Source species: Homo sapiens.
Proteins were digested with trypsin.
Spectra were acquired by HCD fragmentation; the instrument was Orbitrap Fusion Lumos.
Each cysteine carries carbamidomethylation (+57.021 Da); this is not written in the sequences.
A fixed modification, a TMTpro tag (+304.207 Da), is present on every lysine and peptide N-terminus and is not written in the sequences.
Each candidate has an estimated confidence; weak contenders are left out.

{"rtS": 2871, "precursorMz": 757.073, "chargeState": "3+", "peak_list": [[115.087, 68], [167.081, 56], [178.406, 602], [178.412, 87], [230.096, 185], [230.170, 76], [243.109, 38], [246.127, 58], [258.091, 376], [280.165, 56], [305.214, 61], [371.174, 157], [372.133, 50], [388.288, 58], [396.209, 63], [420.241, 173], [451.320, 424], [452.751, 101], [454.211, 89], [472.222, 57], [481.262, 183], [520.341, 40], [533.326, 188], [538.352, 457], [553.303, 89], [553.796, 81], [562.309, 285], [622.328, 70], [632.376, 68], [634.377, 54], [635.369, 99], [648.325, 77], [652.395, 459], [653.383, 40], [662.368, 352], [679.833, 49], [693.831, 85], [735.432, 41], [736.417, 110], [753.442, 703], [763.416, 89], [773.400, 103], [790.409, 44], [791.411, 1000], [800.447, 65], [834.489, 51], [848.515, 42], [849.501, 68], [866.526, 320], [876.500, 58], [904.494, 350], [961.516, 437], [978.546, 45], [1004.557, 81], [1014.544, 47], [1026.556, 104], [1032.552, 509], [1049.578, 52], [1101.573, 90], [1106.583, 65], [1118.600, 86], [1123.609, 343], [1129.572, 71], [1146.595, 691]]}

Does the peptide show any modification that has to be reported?
No modifications to list.

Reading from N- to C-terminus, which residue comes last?
K, lysine.

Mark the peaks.
int PC-CO (230.096), int GAN (243.109), int PC (258.091), whole tag (305.214), int PCL (371.174), int NPC (372.133), b(1) (420.241), y(1) (451.320), int PCLT (472.222), y(2)-H2O (520.341), b(2) (533.326), y(2) (538.352), y(7)-H2O++ (553.303), y(7)-NH3++ (553.796), y(7)++ (562.309), a(3) (634.377), y(3)-NH3 (635.369), y(3) (652.395), b(3) (662.368), y(4)-H2O (735.432), y(4)-NH3 (736.417), y(4) (753.442), a(4) (763.416), b(4)-H2O (773.400), b(4) (791.411), y(5)-H2O (848.515), y(5)-NH3 (849.501), y(5) (866.526), a(5) (876.500), b(5) (904.494), b(6) (961.516), a(7) (1004.557), b(7)-H2O (1014.544), y(6) (1026.556), b(7) (1032.552), y(7)-NH3 (1106.583), a(8) (1118.600), y(7) (1123.609), b(8)-NH3 (1129.572), b(8) (1146.595)

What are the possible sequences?
DLEELGANPCLTNSK (99%)

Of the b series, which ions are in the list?
b1, b2, b3, b4, b5, b6, b7 and b8.

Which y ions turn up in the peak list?
y1, y2, y3, y4, y5, y6 and y7.

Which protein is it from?
Dual E2 ubiquitin-conjugating enzyme/E3 ubiquitin-protein ligase BIRC6 (BIRC6, Q9NR09), residues 534 to 548.

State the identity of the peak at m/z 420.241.
The identity of the m/z 420.241 peak is b(1): the first residue (D), charge 1+.